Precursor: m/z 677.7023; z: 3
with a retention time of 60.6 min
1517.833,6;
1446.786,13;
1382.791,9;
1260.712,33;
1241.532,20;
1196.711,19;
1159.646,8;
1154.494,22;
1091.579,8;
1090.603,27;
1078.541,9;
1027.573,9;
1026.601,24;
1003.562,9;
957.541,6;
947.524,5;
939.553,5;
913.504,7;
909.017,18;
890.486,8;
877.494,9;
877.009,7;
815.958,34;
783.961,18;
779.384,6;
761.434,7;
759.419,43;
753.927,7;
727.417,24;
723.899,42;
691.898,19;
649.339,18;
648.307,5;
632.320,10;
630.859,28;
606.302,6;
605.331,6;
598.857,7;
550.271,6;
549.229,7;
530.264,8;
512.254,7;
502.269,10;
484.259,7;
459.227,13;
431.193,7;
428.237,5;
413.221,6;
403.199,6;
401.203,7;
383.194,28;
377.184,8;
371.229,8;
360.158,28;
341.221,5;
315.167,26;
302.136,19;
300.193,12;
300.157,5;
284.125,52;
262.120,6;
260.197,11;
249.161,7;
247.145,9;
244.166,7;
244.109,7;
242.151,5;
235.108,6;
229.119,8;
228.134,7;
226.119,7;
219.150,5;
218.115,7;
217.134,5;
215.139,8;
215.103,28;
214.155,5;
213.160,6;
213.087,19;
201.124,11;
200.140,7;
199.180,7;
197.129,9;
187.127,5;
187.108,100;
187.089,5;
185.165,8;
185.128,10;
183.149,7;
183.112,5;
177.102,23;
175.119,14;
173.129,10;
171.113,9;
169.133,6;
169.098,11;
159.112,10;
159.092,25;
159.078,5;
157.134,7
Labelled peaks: [(260.197, "y(2) +IK"), (605.331, "y(5) +PTM[+15.9949]"), (761.434, "y(6) +R"), (890.486, "y(7) +E"), (1003.562, "y(8) +L"), (1090.603, "y(9) +S"), (1260.712, "y(11) +GL"), (630.859, "y(11)^2+"), (1446.786, "y(12) +W"), (723.899, "y(12)^2+"), (1517.833, "y(13) +A"), (759.419, "y(13)^2+"), (815.958, "y(14)^2+ +I"), (909.017, "y(16)^2+ +SV"), (215.103, "b(2) +DV"), (302.136, "b(3) +S"), (401.203, "b(4) +V"), (1026.601, "y(9)-64"), (1196.711, "y(11)-64"), (598.857, "y(11)-64^2+"), (1382.791, "y(12)-64"), (691.898, "y(12)-64^2+"), (727.417, "y(13)-64^2+"), (783.961, "y(14)-64^2+"), (877.009, "y(16)-64^2+"), (284.125, "b(3)-18"), (383.194, "b(4)-18"), (187.108, "a(2)"), (157.134, "int IA-28"), (171.113, "int GL"), (173.129, "int LS-28"), (183.112, "int LS-18"), (185.128, "int IA"), (185.165, "int VI-28"), (201.124, "int LS"), (213.160, "int VI"), (244.109, "int WG"), (300.193, "int SVI"), (371.229, "int SVIA"), (459.227, "int PTM[+15.9949]I"), (159.092, "imm(W)")]
Best match: DVSVIAWGLSLERPTM[+15.9949]IK - very strong, 99%
Modified residues: oxidation on M16
Monoisotopic mass: 2030.0870 Da
Precursor mass error: -1.0 ppm
Intensity explained: 60%
Cleavages seen: 12 of 17
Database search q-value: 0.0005
Stretches of unproven order: D1-V2, G8-L9, P14-M16, I17-K18

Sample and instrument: The proteins had been digested by trypsin. Note that the instrument was Orbitrap Fusion Lumos.